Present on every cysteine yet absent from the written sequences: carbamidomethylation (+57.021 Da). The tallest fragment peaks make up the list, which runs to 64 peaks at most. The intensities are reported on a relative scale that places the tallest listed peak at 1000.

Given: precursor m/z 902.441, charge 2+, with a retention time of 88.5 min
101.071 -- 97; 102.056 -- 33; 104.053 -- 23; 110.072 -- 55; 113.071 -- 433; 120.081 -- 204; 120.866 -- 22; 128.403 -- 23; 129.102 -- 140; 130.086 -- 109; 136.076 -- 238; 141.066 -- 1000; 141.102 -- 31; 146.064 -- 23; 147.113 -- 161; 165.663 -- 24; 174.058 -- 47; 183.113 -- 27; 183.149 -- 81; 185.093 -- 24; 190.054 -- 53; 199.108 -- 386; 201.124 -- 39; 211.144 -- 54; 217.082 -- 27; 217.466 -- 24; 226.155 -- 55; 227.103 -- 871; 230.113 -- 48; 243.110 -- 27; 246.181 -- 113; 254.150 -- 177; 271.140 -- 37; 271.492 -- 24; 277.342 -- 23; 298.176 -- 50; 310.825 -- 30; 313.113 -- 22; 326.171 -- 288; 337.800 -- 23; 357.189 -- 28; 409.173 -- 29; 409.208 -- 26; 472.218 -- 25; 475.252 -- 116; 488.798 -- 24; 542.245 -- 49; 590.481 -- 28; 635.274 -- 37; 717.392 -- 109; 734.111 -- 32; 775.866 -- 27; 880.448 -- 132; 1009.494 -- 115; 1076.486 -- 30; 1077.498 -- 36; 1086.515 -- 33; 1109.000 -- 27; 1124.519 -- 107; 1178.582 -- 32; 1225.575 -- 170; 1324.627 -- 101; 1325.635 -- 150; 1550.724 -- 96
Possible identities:
  (carb)-PLPEVTDEYKNDVKN, confident
Monoisotopic mass: 1802.8687 Da
Explained intensity: 73%
From protein: Lupus La protein (SSB, P05455)
Protein positions: 96-110
Species: Homo sapiens
Precursor neutral mass: 1802.867 Da
Stretches of unproven order: P3-E4, K10-N11, D12-N15
Assignments:
y4: 475.25
y6 +KN: 717.39
y7 +Y: 880.45
y8 +E: 1009.49
y9 +D: 1124.52
y10 +T: 1225.58
y11 +V: 1324.63
y13 +PE: 1550.72
y13²⁺: 775.87
b1 +(carb)-P: 141.07
b2 +L: 254.15
a1: 113.07
a2: 226.16
internal VT-H2O: 183.11
internal LP-CO: 183.15
internal PE-CO: 199.11
internal VT: 201.12
internal LP: 211.14
internal TD: 217.08
internal PE: 227.10
internal PEV: 326.17
internal PEVTD: 542.25
immonium E: 102.06
immonium Y: 136.08
y11 M+1: 1325.64

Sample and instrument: The material is from Homo sapiens. Sample conditions: material: cells; method: Q Exactive LC-MS/MS. The method of fragmentation was HCD.